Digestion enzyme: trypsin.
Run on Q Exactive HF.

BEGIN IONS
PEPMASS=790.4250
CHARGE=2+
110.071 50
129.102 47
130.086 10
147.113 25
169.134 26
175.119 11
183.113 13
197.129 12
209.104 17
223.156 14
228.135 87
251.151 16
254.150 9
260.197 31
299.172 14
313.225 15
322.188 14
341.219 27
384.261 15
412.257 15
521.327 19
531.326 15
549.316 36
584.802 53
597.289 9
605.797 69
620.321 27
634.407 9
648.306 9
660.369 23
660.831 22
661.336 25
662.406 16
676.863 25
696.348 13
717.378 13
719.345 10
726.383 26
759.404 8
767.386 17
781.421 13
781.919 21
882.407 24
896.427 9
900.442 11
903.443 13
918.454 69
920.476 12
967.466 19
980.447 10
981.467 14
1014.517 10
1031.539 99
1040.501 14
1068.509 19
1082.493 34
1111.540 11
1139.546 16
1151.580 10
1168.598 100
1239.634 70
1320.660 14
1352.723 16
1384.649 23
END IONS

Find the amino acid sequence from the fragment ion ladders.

The neutral mass of the precursor (m/z 790.4250, 2+) is 1578.835 Da.

y-ion ladder, read starting at the C-terminus, from H2O plus a proton (19.018):
y1 147.113: +128.095 = K
y2 260.197: +113.084 = L/I
y4 531.326: +271.129 = possibly D + R (order not shown)
y5 660.369: +129.043 = E
y7 918.454: +258.085 = perhaps E + E
y8 1031.539: +113.085 = L/I
y9 1168.598: +137.059 = H
y10 1239.634: +71.036 = A
y11 1352.723: +113.089 = L/I
Spacing between the final y ion and MH+: 227.12 = possibly A + R, or L/I + N, or Q + V (order not shown)

Reading from the N-terminal end, the b series starts at a proton (1.007):
b? 228.135: +227.128 = possibly A + R, or L/I + N, or Q + V (order not shown)
b? 341.219: +113.084 = L/I
b? 412.257: +71.038 = A
b? 549.316: +137.059 = H
b? 1320.660: +771.344 = a stretch that the mass alone does not identify
Beyond the last b ion, up to the whole peptide (MH+, less water): 241.17 = possibly K + L/I (order not shown)

These steps get as far as (227.128 Da)LAHL(258.085 Da)E(271.129 Da)LK, leaving the gaps open. Leu and Ile weigh the same, so both are written L.

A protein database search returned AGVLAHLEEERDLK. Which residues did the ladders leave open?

227.128 = AGV (calculated 227.127)
258.085 = EE (calculated 258.085)
271.129 = RD (calculated 271.128)
The whole peptide comes to 1578.837 Da, against 1578.835 measured.

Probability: 99%
Fragment annotation: 1168.598 (y9), 1031.539 (y8), 228.135 (b3), 1239.634 (y10), 918.454 (y7), 584.802 (y9++), 110.071 (Imm-H), 129.102 (y1-H2O), 549.316 (b6), 260.197 (y2), 620.321 (y10++), 341.219 (b4), 676.863 (y11++), 147.113 (y1), 661.336 (b12++ isotope), 660.369 (y5), 660.831 (b12++), 781.919 (p-NH3++), 209.104 (internal AH), 1352.723 (y11), 251.151 (internal HL), 384.261 (a5), 313.225 (a4), 412.257 (b5), 531.326 (y4), 1320.660 (b12), 322.188 (internal LAH), 223.156 (internal HL-CO), 781.421 (p-H2O++), 717.378 (b13++), 900.442 (y7-H2O), 1014.517 (y8-NH3), 130.086 (y1-NH3), 1151.580 (y9-NH3)